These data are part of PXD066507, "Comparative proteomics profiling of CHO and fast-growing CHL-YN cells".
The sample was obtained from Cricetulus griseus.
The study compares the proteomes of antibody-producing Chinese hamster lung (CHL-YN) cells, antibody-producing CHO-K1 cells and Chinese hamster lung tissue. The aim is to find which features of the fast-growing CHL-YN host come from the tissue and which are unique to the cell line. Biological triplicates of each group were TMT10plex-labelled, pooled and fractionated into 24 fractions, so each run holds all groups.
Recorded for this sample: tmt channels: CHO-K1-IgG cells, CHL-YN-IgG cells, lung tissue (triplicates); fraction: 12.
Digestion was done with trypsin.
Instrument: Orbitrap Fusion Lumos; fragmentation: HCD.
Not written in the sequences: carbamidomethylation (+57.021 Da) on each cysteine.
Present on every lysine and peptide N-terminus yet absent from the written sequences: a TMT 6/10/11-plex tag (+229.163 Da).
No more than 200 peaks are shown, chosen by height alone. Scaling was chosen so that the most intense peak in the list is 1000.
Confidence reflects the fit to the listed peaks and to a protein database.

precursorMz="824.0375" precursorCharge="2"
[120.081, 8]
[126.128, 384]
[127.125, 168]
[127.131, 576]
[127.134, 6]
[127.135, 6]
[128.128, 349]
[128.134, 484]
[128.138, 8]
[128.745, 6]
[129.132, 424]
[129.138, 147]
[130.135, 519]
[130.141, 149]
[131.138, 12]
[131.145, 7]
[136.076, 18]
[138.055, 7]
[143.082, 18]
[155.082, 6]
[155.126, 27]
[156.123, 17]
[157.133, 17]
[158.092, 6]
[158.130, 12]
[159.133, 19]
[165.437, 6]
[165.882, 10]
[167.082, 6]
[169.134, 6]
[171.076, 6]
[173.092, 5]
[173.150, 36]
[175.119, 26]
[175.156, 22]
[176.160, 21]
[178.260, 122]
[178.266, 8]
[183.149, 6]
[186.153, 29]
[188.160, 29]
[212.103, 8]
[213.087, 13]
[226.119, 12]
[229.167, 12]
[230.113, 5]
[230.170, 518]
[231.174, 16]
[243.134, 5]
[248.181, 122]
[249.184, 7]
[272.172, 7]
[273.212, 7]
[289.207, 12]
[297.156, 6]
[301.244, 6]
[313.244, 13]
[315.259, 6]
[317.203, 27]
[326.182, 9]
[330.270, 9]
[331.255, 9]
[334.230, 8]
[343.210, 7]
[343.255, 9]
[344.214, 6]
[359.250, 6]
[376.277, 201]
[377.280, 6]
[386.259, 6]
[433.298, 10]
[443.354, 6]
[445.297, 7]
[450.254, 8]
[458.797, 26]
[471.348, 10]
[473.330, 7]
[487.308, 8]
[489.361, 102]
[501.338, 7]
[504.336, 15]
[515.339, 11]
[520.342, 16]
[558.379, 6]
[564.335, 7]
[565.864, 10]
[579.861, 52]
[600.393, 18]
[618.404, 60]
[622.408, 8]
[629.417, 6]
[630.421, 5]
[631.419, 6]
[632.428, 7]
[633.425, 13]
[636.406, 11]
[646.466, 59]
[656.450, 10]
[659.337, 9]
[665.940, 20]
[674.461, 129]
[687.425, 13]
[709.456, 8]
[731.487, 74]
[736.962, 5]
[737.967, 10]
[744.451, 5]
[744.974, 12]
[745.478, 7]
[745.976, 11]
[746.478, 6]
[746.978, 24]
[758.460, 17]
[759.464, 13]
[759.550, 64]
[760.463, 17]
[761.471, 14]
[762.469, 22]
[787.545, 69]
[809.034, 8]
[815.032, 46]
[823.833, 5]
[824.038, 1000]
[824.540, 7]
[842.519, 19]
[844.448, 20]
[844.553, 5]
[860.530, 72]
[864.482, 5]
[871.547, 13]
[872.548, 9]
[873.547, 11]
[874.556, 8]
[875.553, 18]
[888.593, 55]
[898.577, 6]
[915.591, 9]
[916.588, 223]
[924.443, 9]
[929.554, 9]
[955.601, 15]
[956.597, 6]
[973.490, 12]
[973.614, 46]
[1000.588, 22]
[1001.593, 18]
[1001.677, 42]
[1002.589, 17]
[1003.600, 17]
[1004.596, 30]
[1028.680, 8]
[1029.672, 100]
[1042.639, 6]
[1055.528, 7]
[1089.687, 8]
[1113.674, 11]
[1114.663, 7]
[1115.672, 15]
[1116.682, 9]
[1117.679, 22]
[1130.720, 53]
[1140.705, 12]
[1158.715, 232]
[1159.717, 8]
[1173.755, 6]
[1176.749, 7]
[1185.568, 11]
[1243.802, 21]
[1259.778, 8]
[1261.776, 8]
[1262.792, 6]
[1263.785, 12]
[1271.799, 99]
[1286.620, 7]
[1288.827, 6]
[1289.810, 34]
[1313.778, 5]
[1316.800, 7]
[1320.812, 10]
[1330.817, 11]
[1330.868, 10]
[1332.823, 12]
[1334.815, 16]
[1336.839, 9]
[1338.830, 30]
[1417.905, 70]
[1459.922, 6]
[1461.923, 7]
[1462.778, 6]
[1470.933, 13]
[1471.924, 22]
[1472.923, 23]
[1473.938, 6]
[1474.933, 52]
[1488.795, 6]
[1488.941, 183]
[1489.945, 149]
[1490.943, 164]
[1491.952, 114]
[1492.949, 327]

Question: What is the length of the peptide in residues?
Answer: Residue count: 8.

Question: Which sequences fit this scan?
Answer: SKIEIEIK
Confidence: high

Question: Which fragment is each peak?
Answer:
ion	m/z
reporter	126.128
reporter	127.125
reporter	127.131
reporter	127.134
reporter	127.135
reporter	128.128
reporter	128.134
reporter	128.138
reporter	129.132
reporter	129.138
reporter	130.135
reporter	130.141
reporter	131.138
reporter	131.145
tag ion	230.170
tag ion iso1	231.174
int. IE	243.134
a_1	289.207
b_1	317.203
y_1-NH3	359.250
y_1	376.277
y_1 iso1	377.280
b_4(2+)	458.797
y_2-H2O	471.348
y_6(2+)	487.308
y_2	489.361
b_5(2+)	515.339
b_6(2+)	579.861
y_3-H2O	600.393
y_3	618.404
b_7(2+)	636.406
a_2	646.466
b_2-H2O	656.450
y_7(2+)	665.940
b_2	674.461
y_4	731.487
a_3	759.550
b_3	787.545
p-H2O(2+)	815.032
p(2+)	824.038
p(2+) iso1	824.540
y_5-H2O	842.519
y_5	860.530
a_4	888.593
b_4-H2O	898.577
b_4	916.588
y_6-H2O	955.601
y_6-H2O iso1	956.597
y_6	973.614
a_5	1001.677
b_5	1029.672
a_6	1130.720
b_6-H2O	1140.705
b_6	1158.715
b_6 iso1	1159.717
a_7	1243.802
b_7	1271.799
y_7	1330.868

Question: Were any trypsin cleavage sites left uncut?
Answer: The number of missed sites is 1: after K2.

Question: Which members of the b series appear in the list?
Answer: b1, b2, b3, b4, b5, b6 and b7.

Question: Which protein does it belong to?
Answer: Calcyclin-binding protein (Cacybp, A0A8C2MRA1), residues 36 to 43.